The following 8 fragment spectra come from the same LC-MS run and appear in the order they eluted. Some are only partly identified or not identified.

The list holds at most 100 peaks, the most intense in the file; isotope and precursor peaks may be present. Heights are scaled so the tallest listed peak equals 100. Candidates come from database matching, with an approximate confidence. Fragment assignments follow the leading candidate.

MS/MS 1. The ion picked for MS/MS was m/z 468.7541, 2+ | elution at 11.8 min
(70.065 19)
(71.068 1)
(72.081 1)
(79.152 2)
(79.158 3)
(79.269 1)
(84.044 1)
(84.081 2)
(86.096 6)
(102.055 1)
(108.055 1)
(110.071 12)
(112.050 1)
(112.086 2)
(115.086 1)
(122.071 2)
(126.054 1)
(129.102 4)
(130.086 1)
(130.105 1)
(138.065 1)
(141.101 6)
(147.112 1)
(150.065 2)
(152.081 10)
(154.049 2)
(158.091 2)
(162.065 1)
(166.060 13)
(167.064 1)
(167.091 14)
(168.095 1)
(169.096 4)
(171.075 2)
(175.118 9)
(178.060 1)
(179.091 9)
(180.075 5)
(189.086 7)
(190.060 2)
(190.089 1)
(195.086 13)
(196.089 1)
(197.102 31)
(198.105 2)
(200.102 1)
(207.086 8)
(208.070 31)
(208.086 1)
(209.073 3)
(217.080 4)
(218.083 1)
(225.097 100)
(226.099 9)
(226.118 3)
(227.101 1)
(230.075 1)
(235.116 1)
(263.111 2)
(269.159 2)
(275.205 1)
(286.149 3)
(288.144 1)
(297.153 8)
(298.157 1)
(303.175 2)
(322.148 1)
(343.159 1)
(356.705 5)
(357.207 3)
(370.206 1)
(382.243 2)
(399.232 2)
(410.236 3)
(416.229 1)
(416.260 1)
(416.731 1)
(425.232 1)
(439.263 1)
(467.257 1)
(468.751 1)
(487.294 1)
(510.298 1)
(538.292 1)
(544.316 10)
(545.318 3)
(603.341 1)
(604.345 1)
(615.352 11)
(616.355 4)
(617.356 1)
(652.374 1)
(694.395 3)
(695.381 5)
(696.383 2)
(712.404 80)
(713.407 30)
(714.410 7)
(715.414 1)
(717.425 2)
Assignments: 175.118 -> y1 +R | 303.175 -> y3 +GA | 416.260 -> y4 +L | 487.294 -> y5 +A | 544.316 -> y6 +G | 615.352 -> y7 +A | 712.404 -> y8 +P | 356.705 -> y8++ | 425.232 -> y9++ +H | 225.097 -> b2 +SH | 322.148 -> b3 +P | 158.091 -> y1-NH3 | 286.149 -> y3-NH3 | 399.232 -> y4-NH3 | 695.381 -> y8-NH3 | 207.086 -> b2-H2O | 197.102 -> a2 | 468.751 -> precursor++ | 141.101 -> int(PA-CO) | 169.096 -> int(PA) | 200.102 -> int(AGA) | 226.118 -> int(PAG) | 235.116 -> int(HP) | 297.153 -> int(PAGA) | 410.236 -> int(PAGAL) | 467.257 -> int(PAGALG) | 70.065 -> imm. P | 86.096 -> imm. L/I | 110.071 -> imm. H | 112.086 -> imm. R-NH3 | 71.068 -> imm. P isotope | 198.105 -> a2 isotope | 226.099 -> b2 isotope | 227.101 -> b2 2nd isotope | 298.157 -> int(PAGA) isotope | 357.207 -> y8++ isotope | 545.318 -> y6 isotope | 616.355 -> y7 isotope | 617.356 -> y7 2nd isotope | 696.383 -> y8-NH3 isotope | 713.407 -> y8 isotope | 714.410 -> y8 2nd isotope | 715.414 -> y8 3rd isotope
Rank 1: SHPAGALGAR (very high, 99%)
Modified residues: none
Mass error: -0.1 ppm
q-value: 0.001
Order not shown by the fragments: G8-A9

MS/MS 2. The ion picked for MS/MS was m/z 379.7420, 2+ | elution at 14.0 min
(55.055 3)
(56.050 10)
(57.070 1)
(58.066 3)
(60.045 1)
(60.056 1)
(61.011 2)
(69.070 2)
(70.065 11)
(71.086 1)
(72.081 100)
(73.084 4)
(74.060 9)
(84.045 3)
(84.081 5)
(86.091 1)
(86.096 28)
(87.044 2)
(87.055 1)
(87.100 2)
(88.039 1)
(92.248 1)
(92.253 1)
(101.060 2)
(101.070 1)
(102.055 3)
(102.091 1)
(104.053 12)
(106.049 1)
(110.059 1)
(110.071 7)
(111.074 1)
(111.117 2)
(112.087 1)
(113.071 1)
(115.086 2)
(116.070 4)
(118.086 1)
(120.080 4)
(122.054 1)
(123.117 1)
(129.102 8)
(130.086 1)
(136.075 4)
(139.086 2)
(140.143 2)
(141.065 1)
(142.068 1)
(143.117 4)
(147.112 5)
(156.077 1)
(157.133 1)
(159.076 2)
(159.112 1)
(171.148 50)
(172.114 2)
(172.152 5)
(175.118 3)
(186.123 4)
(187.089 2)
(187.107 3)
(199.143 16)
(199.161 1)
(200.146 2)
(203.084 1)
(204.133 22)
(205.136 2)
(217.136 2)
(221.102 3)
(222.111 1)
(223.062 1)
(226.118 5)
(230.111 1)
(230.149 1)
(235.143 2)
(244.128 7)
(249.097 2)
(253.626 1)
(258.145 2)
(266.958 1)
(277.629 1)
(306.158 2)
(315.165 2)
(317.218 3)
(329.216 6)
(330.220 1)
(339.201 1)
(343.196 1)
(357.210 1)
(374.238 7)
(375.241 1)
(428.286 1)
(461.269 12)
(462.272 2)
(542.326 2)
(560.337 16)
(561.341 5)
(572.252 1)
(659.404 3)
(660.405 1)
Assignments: 147.112 -> y1 +K | 204.133 -> y2 +G | 317.218 -> y3 +I | 374.238 -> y4 +G | 461.269 -> y5 +S | 560.337 -> y6 +V | 659.404 -> y7 +V | 199.143 -> b2 +VV | 129.102 -> y1-H2O | 130.086 -> y1-NH3 | 186.123 -> y2-H2O | 187.107 -> y2-NH3 | 357.210 -> y4-NH3 | 542.326 -> y6-H2O | 171.148 -> a2 | 226.118 -> int(VSG-H2O) | 244.128 -> int(VSG) | 258.145 -> int(SGI) | 315.165 -> int(SGIG) | 343.196 -> int(VVSG) | 60.045 -> imm. S | 72.081 -> imm. V | 84.081 -> imm. K-NH3 | 86.096 -> imm. L/I | 73.084 -> imm. V isotope | 87.100 -> imm. L/I isotope | 172.152 -> a2 isotope | 200.146 -> b2 isotope | 205.136 -> y2 isotope | 375.241 -> y4 isotope | 462.272 -> y5 isotope | 561.341 -> y6 isotope | 660.405 -> y7 isotope
Rank 1: VVVSGIGK (very high, 99%)
Modified residues: none
Mass error: -0.5 ppm
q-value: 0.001
Order not shown by the fragments: none

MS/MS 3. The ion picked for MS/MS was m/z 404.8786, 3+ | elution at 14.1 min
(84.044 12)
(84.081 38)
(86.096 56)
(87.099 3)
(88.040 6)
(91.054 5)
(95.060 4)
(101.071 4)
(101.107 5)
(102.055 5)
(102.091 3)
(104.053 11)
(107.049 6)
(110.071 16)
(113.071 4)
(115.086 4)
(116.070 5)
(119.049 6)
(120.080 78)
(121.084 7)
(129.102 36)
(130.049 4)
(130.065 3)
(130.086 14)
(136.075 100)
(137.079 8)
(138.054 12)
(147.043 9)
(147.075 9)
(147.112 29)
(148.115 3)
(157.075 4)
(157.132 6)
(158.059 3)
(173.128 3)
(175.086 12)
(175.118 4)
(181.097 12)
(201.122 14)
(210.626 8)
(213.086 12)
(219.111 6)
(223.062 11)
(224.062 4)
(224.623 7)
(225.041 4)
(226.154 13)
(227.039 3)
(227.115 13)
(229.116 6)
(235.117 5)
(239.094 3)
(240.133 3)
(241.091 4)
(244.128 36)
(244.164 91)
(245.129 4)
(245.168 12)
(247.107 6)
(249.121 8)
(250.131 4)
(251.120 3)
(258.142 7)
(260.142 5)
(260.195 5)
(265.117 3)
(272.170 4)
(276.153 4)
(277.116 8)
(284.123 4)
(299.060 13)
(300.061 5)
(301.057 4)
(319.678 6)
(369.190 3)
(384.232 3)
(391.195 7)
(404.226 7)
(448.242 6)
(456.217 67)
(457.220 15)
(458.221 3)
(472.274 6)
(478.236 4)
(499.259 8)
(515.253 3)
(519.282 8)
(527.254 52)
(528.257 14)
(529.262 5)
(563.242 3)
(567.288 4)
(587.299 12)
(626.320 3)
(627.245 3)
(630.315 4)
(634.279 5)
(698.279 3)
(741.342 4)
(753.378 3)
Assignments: 147.112 -> y1 +K | 244.164 -> y2 +P | 472.274 -> y4 +LD | 587.299 -> y5 +D | 456.217 -> b4 | 527.254 -> b5 +A | 626.320 -> b6 +V | 741.342 -> b7 +D | 129.102 -> y1-H2O | 130.086 -> y1-NH3 | 226.154 -> y2-H2O | 227.115 -> b2-NH3 | 499.259 -> a5 | 284.123 -> int(PDA) | 84.081 -> imm. K-NH3 | 86.096 -> imm. L/I | 88.040 -> imm. D | 101.107 -> imm. K | 87.099 -> imm. L/I isotope | 148.115 -> y1 isotope | 245.168 -> y2 isotope | 457.220 -> b4 isotope | 458.221 -> b4 2nd isotope | 528.257 -> b5 isotope | 529.262 -> b5 2nd isotope
Rank 1: SRPDAVDLDPK (very high, 99%)
Modified residues: none
Mass error: -0.5 ppm
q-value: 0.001
Order not shown by the fragments: S1-D4, L8-D9

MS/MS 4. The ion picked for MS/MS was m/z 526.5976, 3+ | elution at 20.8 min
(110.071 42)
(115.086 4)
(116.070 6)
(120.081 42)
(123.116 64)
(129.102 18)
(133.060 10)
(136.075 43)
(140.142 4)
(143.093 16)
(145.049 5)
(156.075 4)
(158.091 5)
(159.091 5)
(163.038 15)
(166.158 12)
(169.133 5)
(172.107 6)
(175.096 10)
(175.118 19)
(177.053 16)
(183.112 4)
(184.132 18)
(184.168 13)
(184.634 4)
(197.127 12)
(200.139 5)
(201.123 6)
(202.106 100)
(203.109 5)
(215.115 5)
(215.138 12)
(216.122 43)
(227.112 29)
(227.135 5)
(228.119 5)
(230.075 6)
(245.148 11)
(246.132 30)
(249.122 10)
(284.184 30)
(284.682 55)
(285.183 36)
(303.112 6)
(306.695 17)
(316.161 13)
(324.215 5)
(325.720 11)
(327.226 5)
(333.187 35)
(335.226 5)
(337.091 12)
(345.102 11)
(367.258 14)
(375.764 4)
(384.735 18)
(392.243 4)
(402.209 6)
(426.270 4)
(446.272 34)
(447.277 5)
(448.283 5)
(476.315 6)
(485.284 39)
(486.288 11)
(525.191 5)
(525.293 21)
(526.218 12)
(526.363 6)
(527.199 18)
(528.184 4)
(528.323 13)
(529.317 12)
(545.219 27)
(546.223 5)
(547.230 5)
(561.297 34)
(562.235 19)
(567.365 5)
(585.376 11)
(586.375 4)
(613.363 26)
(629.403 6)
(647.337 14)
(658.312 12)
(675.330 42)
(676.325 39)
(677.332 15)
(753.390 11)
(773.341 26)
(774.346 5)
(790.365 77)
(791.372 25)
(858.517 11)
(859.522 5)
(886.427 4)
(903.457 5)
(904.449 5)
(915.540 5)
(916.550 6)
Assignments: 175.118 -> y1 +R | 333.187 -> y3 +TG | 446.272 -> y4 +I | 561.297 -> y5 +D | 790.365 -> y7 +ND | 903.457 -> y8 +I | 675.330 -> b6 | 158.091 -> y1-NH3 | 215.115 -> y2-NH3 | 316.161 -> y3-NH3 | 773.341 -> y7-NH3 | 886.427 -> y8-NH3 | 545.219 -> b5-NH3 | 647.337 -> a6 | 303.112 -> int(GMN) | 345.102 -> int(NDD) | 447.277 -> y4 isotope | 546.223 -> b5-NH3 isotope | 774.346 -> y7-NH3 isotope | 791.372 -> y7 isotope
Rank 1: KMGMNIINDDITGR (very high, 99%)
Modified residues: none
Mass error: +0.5 ppm
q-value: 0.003
Order not shown by the fragments: K1-I6, N8-D9, T12-G13

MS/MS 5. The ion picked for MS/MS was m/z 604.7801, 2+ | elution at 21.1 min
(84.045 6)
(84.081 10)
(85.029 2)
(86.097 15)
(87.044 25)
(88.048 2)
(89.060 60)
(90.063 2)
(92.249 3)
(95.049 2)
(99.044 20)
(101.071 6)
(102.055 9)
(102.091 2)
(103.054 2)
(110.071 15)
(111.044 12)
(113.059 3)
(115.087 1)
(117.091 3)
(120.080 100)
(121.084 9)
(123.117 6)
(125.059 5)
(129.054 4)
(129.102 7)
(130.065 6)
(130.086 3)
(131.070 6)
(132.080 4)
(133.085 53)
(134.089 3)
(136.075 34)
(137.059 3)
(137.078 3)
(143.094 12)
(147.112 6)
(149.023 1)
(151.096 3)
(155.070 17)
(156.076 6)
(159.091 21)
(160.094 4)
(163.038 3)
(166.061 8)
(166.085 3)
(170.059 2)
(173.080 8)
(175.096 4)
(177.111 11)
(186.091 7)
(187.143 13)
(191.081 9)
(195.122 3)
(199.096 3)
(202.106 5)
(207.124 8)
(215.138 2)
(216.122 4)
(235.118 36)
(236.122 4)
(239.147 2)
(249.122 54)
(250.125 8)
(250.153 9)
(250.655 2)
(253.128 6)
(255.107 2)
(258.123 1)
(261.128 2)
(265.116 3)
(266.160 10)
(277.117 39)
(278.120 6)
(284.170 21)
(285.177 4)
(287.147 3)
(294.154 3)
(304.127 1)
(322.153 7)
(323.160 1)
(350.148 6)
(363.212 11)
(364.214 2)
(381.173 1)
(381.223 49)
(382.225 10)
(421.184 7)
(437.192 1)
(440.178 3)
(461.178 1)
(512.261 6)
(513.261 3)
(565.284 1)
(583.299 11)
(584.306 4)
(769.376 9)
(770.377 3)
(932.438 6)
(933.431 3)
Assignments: 147.112 -> y1 +K | 284.170 -> y2 +H | 381.223 -> y3 +P | 512.261 -> y4 +M | 583.299 -> y5 +A | 769.376 -> y6 +W | 932.438 -> y7 +Y | 277.117 -> b2 +FE | 440.178 -> b3 +Y | 129.102 -> y1-H2O | 130.086 -> y1-NH3 | 266.160 -> y2-H2O | 363.212 -> y3-H2O | 249.122 -> a2 | 207.124 -> int(PH-CO) | 235.118 -> int(PH) | 258.123 -> int(WA) | 322.153 -> int(YW-CO) | 350.148 -> int(YW) | 421.184 -> int(YWA) | 437.192 -> int(AMPH) | 84.045 -> imm. E-H2O | 84.081 -> imm. K-NH3 | 102.055 -> imm. E | 110.071 -> imm. H | 120.080 -> imm. F | 136.075 -> imm. Y | 159.091 -> imm. W | 121.084 -> imm. F isotope | 137.078 -> imm. Y isotope | 160.094 -> imm. W isotope | 236.122 -> int(PH) isotope | 250.125 -> a2 isotope | 278.120 -> b2 isotope | 323.160 -> int(YW-CO) isotope | 364.214 -> y3-H2O isotope | 382.225 -> y3 isotope | 513.261 -> y4 isotope | 584.306 -> y5 isotope | 770.377 -> y6 isotope
Rank 1: FEYWAMPHK (very high, 99%)
Modified residues: none
Mass error: -2.3 ppm
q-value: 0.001
Order not shown by the fragments: F1-E2

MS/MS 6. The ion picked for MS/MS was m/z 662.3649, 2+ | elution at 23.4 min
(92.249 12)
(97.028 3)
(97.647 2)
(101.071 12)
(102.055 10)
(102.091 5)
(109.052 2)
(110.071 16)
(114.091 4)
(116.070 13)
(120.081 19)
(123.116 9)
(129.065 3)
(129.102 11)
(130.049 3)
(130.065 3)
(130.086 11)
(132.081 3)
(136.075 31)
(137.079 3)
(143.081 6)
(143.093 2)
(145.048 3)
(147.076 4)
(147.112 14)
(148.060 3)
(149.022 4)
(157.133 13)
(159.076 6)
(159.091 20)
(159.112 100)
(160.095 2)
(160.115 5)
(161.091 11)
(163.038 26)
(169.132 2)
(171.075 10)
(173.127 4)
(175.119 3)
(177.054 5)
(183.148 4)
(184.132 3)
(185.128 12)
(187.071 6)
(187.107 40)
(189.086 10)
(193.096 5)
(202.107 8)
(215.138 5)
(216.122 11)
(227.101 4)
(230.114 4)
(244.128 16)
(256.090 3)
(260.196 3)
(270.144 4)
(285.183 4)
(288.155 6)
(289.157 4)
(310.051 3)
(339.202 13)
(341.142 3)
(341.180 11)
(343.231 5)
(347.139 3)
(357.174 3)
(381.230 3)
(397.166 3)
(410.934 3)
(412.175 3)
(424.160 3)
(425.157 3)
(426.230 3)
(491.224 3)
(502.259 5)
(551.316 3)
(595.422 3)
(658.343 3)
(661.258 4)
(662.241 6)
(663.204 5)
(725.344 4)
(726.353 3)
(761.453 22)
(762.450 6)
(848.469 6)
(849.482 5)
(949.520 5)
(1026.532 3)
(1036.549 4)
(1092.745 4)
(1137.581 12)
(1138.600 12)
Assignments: 147.112 -> y1 +K | 260.196 -> y2 +L | 551.316 -> y4 +QY | 761.453 -> y6 +PL | 381.230 -> y6++ | 187.107 -> b2 +SV | 288.155 -> b3 +T | 129.102 -> y1-H2O | 130.086 -> y1-NH3 | 270.144 -> b3-H2O | 357.174 -> b4-H2O | 159.112 -> a2 | 339.202 -> int(PLQ) | 426.230 -> int(SPLQ) | 101.071 -> imm. Q | 136.075 -> imm. Y | 137.079 -> imm. Y isotope | 160.115 -> a2 isotope | 762.450 -> y6 isotope
Rank 1: SVTSTSPLQYLK (high, 90%)
Modified residues: none
Mass error: +5.3 ppm
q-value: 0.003
Order not shown by the fragments: S1-V2, S4-S6, P7-L8, Q9-Y10

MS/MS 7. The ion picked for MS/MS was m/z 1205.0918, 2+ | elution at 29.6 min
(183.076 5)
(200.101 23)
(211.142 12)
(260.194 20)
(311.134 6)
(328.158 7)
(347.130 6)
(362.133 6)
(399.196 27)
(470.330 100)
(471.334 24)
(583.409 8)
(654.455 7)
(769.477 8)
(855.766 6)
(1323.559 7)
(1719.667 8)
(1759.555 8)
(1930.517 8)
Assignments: 260.194 -> y2 +LK | 470.330 -> y4 +PL | 583.409 -> y5 +L | 654.455 -> y6 +A | 769.477 -> y7 +D | 200.101 -> b2 +AQ | 328.158 -> b3 +Q | 399.196 -> b4 +A | 183.076 -> b2-NH3 | 311.134 -> b3-NH3 | 211.142 -> int(LP) | 471.334 -> y4 isotope
Rank 1: AQQAMQLM[Oxidation]QESNYTDALPLLK (moderate, 75%); or AQQAM[Oxidation]QLMQESNYTDALPLLK (very low, 15%)
These differ only in where the modification sits.

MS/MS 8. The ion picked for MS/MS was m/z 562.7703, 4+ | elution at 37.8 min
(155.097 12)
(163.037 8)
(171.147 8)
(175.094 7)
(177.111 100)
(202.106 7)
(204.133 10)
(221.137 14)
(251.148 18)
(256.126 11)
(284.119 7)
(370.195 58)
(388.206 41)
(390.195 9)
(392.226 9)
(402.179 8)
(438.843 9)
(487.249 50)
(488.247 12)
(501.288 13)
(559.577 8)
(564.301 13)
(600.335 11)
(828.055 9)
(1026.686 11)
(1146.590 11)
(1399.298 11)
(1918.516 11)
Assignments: 204.133 -> y2 +GK | 390.195 -> y4 +GE | 487.249 -> y5 +P | 600.335 -> y6 +I | 251.148 -> b2 +HL | 388.206 -> b3 +H | 501.288 -> b4 +I | 370.195 -> b3-H2O
Rank 1: HLHIVDSDGASDTHYIPGEGK (high, 90%)
Modified residues: none
Mass error: -1.6 ppm
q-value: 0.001
Order not shown by the fragments: H1-L2, V5-Y15, G18-E19, G20-K21

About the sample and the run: The protease used was trypsin. Dissociation method: HCD.